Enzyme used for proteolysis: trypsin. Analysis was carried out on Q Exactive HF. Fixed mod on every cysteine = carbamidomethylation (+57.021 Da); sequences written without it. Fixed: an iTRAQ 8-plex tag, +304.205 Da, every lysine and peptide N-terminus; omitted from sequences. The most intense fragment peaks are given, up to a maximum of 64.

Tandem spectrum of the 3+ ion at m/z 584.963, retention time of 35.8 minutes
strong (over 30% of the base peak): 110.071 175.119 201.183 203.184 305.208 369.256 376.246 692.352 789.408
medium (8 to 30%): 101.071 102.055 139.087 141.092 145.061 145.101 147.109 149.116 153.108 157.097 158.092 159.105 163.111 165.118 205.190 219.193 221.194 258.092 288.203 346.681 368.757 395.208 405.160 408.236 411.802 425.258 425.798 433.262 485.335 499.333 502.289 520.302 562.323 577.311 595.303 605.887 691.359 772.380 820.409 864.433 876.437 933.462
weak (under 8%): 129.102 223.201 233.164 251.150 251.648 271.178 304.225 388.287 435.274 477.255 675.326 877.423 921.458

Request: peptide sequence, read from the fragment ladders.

Neutral mass 1751.867 Da (precursor m/z 584.963, 3+).

y series, reading in from the C-terminus, initial value water plus a proton (19.018):
y1 175.119: +156.101 = R
y2 288.203: +113.084 = L/I
y3 435.274: +147.071 = F
y4 595.303: +160.029 = C(+57.02)
y6 789.408: +194.105 = perhaps P + P
y7 876.437: +87.029 = S
y8 933.462: +57.025 = G
Remaining mass between the last y ion and MH+: 819.41 = an open gap

Reading from the N-terminal end, the b series starts at a proton (1.007):
b1 376.246: +375.239 = A with the terminal +304.21
b3 520.302: +144.056 = a gap that fits G + S (order open)
b5 692.352: +172.050 = a gap that fits D + G (order open)
b6 820.409: +128.057 = Q
b7 877.423: +57.014 = G

Sequence with mass gaps: A{144.056}{172.050}QGS{194.105}CFLR. L is written for L/I.

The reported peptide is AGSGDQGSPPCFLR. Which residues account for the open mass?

The gap of 144.056 is GS, calculated 144.053.
The gap of 172.050 is GD, calculated 172.048.
The gap of 194.105 is PP, calculated 194.106.
Whole peptide: calculated 1751.857 Da, measured 1751.867.

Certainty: 90%
What each peak is: Q immonium at 101.071, y1-NH3 at 158.092, y1 at 175.119, y2-NH3 at 271.178, y2 at 288.203, y5++ at 346.681, b1 at 376.246, y6++ at 395.208, int PCF at 405.160, y3 at 435.274, b3-H2O at 502.289, b3 at 520.302, y4 at 595.303, y5-NH3 at 675.326, b5 at 692.352, y6-NH3 at 772.380, y6 at 789.408, b6 at 820.409, y7 at 876.437, b7 at 877.423, y8 at 933.462